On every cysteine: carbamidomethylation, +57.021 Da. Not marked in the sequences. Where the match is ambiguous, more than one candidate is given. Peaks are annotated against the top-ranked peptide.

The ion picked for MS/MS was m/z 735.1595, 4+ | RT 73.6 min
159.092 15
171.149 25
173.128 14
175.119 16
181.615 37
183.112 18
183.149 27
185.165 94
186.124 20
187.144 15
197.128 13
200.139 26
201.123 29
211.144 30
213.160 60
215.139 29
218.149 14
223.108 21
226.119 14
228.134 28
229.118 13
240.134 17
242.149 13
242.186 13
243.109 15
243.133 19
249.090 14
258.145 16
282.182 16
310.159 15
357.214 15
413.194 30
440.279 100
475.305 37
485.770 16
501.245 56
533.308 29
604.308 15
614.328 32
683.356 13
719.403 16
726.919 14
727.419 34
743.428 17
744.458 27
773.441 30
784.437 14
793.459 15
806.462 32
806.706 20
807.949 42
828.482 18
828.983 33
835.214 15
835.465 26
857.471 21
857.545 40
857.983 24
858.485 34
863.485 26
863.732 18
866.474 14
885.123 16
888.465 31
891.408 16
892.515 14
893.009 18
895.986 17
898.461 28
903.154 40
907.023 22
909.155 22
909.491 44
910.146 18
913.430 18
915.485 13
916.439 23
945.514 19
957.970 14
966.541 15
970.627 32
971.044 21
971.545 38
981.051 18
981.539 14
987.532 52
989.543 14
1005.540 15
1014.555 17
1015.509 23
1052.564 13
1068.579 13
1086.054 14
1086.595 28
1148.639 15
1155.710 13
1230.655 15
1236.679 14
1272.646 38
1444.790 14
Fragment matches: y7 at 773.44, y8 +D at 888.47, y9 +V at 987.53, y10 +V at 1086.60, y13 +TEK at 1444.79, y15 2+ +GL at 807.95, y17 2+ +VV at 907.02, y18 2+ +Q at 971.04, y21 2+ +QQV at 1148.64, y25 3+ at 909.16, b2 +VL at 213.16, b8 at 898.46, y2-H2O at 242.19, y10-H2O at 1068.58, a2 at 185.17, internal EKV at 357.21, y25 3+ M+1 at 909.49, y18 2+ M+1 at 971.55
Top candidate: VLEDGKQQVQVVGLTEKVVDGVEEVLK - fairly high
Mass error: +0.6 ppm; Cleavages seen: 11 of 26; Protein: Kinesin-like protein Klp10A (Klp10A, Q960Z0); Species: Drosophila melanogaster; Measured neutral mass: 2936.609 Da

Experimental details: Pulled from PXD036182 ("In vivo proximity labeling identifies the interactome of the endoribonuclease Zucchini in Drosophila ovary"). The biological material was derived from Drosophila melanogaster. Sample conditions: material: ovary; genotype: transgenic Zucchini-TurboID; treatment: bait: Zucchini-TurboID; extract: streptavidin-enriched biotinylated peptides. The digest was prepared with trypsin. Run on Orbitrap Eclipse, fragmented with HCD.